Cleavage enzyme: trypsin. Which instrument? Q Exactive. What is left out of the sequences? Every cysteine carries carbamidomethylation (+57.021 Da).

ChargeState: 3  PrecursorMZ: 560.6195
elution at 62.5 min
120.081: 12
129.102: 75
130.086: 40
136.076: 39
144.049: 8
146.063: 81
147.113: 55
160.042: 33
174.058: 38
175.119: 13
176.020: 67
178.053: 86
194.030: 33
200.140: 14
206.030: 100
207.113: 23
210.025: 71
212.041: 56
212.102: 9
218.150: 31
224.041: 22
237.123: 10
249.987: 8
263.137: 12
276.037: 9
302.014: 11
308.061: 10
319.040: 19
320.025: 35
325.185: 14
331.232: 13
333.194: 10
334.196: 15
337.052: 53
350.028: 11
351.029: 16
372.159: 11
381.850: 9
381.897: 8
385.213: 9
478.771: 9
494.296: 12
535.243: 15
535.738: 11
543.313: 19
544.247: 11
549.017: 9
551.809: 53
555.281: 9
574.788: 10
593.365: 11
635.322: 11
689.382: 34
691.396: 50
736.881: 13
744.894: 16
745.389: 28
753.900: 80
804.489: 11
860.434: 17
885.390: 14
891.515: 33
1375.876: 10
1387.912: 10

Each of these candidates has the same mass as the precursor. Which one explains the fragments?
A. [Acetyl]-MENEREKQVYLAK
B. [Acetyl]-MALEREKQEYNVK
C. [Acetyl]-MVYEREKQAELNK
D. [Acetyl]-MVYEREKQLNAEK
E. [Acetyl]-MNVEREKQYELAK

Chosen: A ([Acetyl]-MENEREKQVYLAK). Looking at matched b and y ions, we get 9 for A, 3 for B, 3 for C, 3 for D and 5 for E.

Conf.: confident
Ion assignments:
m/z 129.102: y1-H2O
m/z 130.086: y1-NH3
m/z 136.076: immonium Y
m/z 146.063: a1
m/z 147.113: y1
m/z 174.058: b1
m/z 200.140: y2-H2O
m/z 218.150: y2
m/z 331.232: y3
m/z 494.296: y4
m/z 535.243: b8-H2O^2
m/z 535.738: b8-NH3^2
m/z 544.247: b8^2
m/z 593.365: y5
m/z 689.382: y11^2
m/z 744.894: y12-H2O^2
m/z 745.389: y12-NH3^2
m/z 753.900: y12^2